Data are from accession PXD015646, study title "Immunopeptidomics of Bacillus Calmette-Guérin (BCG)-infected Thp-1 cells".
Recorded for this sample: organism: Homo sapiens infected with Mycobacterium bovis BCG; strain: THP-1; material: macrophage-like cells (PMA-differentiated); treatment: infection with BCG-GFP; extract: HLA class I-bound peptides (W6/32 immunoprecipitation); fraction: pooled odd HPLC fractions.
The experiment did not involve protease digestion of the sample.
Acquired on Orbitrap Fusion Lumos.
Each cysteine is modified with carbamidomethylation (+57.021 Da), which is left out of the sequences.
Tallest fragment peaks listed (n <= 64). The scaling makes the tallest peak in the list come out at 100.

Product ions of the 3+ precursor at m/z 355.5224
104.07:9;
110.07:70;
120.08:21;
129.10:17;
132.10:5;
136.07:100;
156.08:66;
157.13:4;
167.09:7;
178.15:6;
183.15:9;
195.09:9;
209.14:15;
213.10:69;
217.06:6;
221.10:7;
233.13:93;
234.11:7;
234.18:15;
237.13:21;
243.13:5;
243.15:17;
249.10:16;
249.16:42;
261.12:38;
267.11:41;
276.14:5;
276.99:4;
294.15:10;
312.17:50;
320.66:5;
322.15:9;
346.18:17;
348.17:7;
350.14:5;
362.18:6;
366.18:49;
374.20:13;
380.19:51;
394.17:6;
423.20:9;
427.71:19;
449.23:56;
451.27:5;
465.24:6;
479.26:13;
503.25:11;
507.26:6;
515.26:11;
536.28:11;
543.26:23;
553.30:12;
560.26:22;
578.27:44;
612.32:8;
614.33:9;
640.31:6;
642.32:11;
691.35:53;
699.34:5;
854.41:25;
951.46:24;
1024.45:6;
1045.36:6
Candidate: LPYLEHVGH
Confidence: 99%
Chemical formula: C50H73N13O13 | Calculated mass: 1063.5451 Da | Precursor mass error: +0.3 ppm | Explained intensity: 78% | Bond coverage: 8 of 8 | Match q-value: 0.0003 | From protein: Endoplasmic reticulum membrane sensor NFE2L1 (NFE2L1, Q14494) | Protein positions: 565-573 | Neutral mass: 1063.545 Da | Residues whose order the peaks leave open: none
Fragment assignments:
immonium Y 136.07
PY-CO internal 233.13
immonium H 110.07
y2 213.10
y1 156.08
y4 449.23
y6 691.35
LEH internal 380.19
y3 312.17
EHV internal 366.18
y5 578.27
EH internal 267.11
PY internal 261.12
y7 854.41
y8 951.46
YLEH internal 543.26
y5-H2O 560.26
HV internal 237.13
y7(2+) 427.71
y6(2+) 346.18
EH-H2O internal 249.10
HV-CO internal 209.14
LEHV internal 479.26
b3 374.20
PYLE internal 503.25
y3-H2O 294.15
EHVG internal 423.20
y2-H2O 195.09
a2 183.15
EHV-H2O internal 348.17
PYLEH internal 640.31
LEH-H2O internal 362.18
LE internal 243.13